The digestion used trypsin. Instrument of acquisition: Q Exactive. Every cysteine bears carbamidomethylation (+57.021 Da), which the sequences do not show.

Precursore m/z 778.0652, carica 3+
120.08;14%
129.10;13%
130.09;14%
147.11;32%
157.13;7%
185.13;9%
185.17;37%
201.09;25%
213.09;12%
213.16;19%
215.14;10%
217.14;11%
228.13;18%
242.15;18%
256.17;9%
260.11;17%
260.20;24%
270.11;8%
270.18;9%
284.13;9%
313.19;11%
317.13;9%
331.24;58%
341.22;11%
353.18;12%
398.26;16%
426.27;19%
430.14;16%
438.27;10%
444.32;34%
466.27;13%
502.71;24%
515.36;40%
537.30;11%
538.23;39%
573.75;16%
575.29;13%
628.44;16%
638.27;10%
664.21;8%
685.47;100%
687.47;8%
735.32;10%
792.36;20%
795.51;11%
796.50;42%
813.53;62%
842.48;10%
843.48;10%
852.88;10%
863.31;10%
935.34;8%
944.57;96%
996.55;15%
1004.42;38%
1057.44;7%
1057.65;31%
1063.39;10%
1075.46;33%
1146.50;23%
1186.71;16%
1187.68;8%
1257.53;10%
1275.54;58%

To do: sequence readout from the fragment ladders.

With a charge of 3+, the precursor at m/z 778.0652 amounts to 2331.174 Da as a neutral molecule.

We read the y series from the C-terminus, starting from water plus a proton (19.018):
y1 147.11: +128.09 = K
y2 260.20: +113.09 = L/I
y3 331.24: +71.04 = A
y4 444.32: +113.08 = L/I
y5 515.36: +71.04 = A
y6 628.44: +113.08 = L/I
y7 685.47: +57.03 = G
y8 813.53: +128.06 = Q
y9 944.57: +131.04 = M
y10 1057.65: +113.08 = L/I
Spacing between the final y ion and MH+: 1274.53 = residues not identified by this step

b ions: N-terminus first, starting mass one proton (1.007):
b2 213.16: +212.15 = a gap (could be L/I + V, in either order)
b3 270.18: +57.02 = G
b4 341.22: +71.04 = A
b6 575.29: +234.07 = a gap (could be M(+15.99) + S, in either order)
b7 735.32: +160.03 = C(+57.02)
b 1004.42: +269.10 = residues not identified by this step
b 1075.46: +71.04 = A
b 1146.50: +71.04 = A
b 1275.54: +129.04 = E

These singly charged ions give only part of the sequence: [212.15]GA[234.07]C[269.10]AAELMQGLALALK. Read L as L or I.

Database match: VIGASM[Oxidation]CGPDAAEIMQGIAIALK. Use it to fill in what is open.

212.15: VI, 212.152 by calculation
234.07: SM[Oxidation], 234.067 by calculation
269.10: GPD, 269.101 by calculation
The peptide's calculated mass is 2331.164 Da.

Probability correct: 99%
What each peak is: 685.47 [y7]; 944.57 [y9]; 813.53 [y8]; 331.24 [y3]; 1275.54 [b13]; 796.50 [y8-NH3]; 515.36 [y5]; 1004.42 [b10]; 185.17 [a2]; 444.32 [y4]; 1075.46 [b11]; 147.11 [y1]; 1057.65 [y10]; 201.09 [internal AE]; 260.20 [y2]; 1146.50 [b12]; 213.16 [b2]; 242.15 [internal IGA]; 260.11 [internal MQ]; 430.14 [internal CGPD]; 628.44 [y6]; 130.09 [y1-NH3]; 129.10 [y1-H2O]; 575.29 [b6]; 213.09 [internal PD]; 341.22 [b4]; 735.32 [b7]; 1257.53 [b13-H2O]; 185.13 [internal IA]; 256.17 [internal AIA]; 284.13 [internal PDA]; 317.13 [internal MQG]; 270.18 [b3]; 270.11 [internal GPD]; 157.13 [internal IA-CO]